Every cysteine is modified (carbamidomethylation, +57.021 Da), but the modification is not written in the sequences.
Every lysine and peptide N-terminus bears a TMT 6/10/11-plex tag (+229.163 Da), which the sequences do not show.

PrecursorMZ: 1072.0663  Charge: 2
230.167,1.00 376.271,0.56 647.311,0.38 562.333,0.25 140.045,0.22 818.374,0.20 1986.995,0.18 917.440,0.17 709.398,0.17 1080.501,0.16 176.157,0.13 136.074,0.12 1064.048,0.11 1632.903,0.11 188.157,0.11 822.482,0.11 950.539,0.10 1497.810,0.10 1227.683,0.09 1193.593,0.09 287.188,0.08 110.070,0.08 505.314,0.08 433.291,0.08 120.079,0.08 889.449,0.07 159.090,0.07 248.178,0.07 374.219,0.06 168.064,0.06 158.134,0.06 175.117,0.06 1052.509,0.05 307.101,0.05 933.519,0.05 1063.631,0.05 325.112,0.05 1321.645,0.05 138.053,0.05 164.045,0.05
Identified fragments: immonium F at 120.08, immonium Y at 136.07, tag ion at 230.17, b1 at 287.19, b2 at 374.22, y1 at 376.27, y2 at 505.31, y3 at 562.33, b5 at 647.31, y4 at 709.40, b7 at 818.37, y5 at 822.48, a8 at 889.45, b8 at 917.44, y6-NH3 at 933.52, y6 at 950.54, a9 at 1052.51, y7 at 1063.63, b9 at 1080.50, b10 at 1193.59, b11 at 1321.65
Assignment: GSGTDGNVYIQLFGEK - very high, 99%
Theoretical neutral mass: 2142.1363 Da; Mass error: -8.5 ppm; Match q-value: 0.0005; Protein match: PLAT domain-containing protein (NEMVEDRAFT_v1g110002, A7S9K1); Protein positions: 18-33; Taxon: Nematostella vectensis; Stretches of unproven order: G3-D5, G6-N7

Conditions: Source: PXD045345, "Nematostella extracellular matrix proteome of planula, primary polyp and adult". The sample is from Nematostella vectensis. Peptides were produced with trypsin as the protease. Data acquired on Q Exactive.